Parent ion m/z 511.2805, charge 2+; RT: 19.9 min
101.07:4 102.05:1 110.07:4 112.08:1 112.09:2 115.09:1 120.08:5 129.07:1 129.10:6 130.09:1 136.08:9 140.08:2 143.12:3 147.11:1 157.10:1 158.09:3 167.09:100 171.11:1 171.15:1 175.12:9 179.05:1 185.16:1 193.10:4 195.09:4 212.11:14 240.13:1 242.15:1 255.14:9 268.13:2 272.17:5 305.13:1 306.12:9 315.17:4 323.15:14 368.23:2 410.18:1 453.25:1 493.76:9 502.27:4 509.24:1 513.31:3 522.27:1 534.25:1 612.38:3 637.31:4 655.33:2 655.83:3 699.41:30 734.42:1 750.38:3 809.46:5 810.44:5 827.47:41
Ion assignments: 175.12 is y1 +R | 272.17 is y2 +P | 513.31 is y4 +QL | 612.38 is y5 +V | 699.41 is y6 +S | 827.47 is y7 +Q | 323.15 is b2 +H[+57.0215]Q | 410.18 is b3 +S | 509.24 is b4 +V | 637.31 is b5 +Q | 750.38 is b6 +L | 158.09 is y1-NH3 | 255.14 is y2-NH3 | 368.23 is y3-NH3 | 809.46 is y7-H2O | 810.44 is y7-NH3 | 305.13 is b2-H2O | 306.12 is b2-NH3 | 167.09 is a1 | 502.27 is precursor-H2O²⁺ | 242.15 is internal QL | 315.17 is internal QSV | 101.07 is immonium Q | 110.07 is immonium H | 112.09 is immonium R-NH3
Best match: H[+57.0215]QSVQLPR (moderate) or [+57.0215]-HQSVQLPR (very low)
The fragments leave the site open.
From protein: Polypyrimidine tract-binding protein 1 (Ptbp1, P17225)

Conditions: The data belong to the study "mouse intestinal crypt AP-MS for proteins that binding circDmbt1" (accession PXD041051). The biological source of the sample is Mus musculus. The sample: material: intestinal crypt protein extract; treatment: circDmbt1 RNA probe pull-down; extract: biotin RNA probe pull-down eluate. enzyme=trypsin. How were the spectra acquired? On Q Exactive, using HCD.